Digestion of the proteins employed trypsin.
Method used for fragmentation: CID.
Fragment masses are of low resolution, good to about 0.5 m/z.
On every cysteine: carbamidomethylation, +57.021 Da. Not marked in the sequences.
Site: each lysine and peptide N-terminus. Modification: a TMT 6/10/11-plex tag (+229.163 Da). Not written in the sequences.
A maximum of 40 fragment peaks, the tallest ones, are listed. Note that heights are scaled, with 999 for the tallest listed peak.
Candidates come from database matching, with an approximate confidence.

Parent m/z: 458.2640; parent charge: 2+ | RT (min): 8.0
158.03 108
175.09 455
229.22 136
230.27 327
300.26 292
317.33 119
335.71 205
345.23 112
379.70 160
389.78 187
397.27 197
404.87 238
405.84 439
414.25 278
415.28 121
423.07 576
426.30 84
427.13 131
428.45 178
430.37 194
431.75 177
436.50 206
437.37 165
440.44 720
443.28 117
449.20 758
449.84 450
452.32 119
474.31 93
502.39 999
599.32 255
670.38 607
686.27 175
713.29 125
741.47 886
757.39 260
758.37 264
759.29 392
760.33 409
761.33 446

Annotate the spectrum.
{"y1": 175.09, "y4": 414.25, "b3": 502.39, "b5": 670.38, "b6": 741.47, "y4-NH3": 397.27, "a3": 474.31, "y6^2 or y3-NH3": 300.26, "y3 or b1": 317.33, "y6 or b4": 599.32, "precursor-H2O^2": 449.20}

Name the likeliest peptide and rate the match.
SGQPAAR, 0.98

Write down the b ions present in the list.
b3, b5 and b6.

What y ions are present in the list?
y1 and y4.

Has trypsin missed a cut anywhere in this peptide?
No missed cleavages.